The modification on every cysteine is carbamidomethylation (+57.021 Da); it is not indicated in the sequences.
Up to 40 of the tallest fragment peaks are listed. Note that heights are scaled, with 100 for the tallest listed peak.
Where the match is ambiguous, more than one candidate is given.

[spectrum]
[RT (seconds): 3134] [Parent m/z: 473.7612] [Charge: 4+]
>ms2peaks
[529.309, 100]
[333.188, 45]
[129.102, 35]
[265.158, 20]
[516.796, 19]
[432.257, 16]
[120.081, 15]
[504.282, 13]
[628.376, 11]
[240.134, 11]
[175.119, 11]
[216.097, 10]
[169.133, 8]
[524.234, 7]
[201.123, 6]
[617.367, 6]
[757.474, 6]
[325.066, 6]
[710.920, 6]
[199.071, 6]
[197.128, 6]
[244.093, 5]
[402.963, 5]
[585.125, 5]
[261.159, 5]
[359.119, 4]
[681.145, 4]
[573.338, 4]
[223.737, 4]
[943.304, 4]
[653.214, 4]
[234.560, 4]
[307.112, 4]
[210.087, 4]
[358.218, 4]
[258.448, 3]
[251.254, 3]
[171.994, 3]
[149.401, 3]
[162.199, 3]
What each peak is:
F immonium	120.081
int. VP-CO	169.133
y1	175.119
int. VP	197.128
a2	216.097
b2	244.093
int. FL	261.159
y5 2+	265.158
y3	333.188
b3	359.119
y4	432.257
int. DIKF	504.282
y9 2+	516.796
y5	529.309
y10 2+	573.338
y6	628.376
y12 2+	710.920
First choice: NEDIKFLFEKVPVGTR - 99%
Monoisotopic mass: 1891.0203 Da
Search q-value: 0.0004
From protein: Probable L,D-transpeptidase YbiS (ybiS, P0AAY0)
Residues: 215-230

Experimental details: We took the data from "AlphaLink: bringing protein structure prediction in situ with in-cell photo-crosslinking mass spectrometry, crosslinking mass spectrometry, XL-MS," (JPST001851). Origin (species): Escherichia coli. Photo-leucine labelled E. coli UV-crosslinked in cells; membrane enrichment, SDS-PAGE in-gel trypsin digestion, SCX then SEC fractionation; C18 nanoLC on Orbitrap Fusion Lumos, DDA, decision-tree HCD, Orbitrap MS2. Experimental condition: run type: fraction series; strain: K12; material: cells; treatment: photo-leucine labelling and in-cell UV crosslinking; dose: 0.75 mM photo-leucine; time: 22 h growth; medium: M9 minimal medium with 0.2% glucose; extract: membrane fraction, crosslinked peptides enriched by SCX and SEC; fraction: SCX20_SEC10. Digestion enzyme: trypsin. The instrument in this experiment was Orbitrap Fusion Lumos.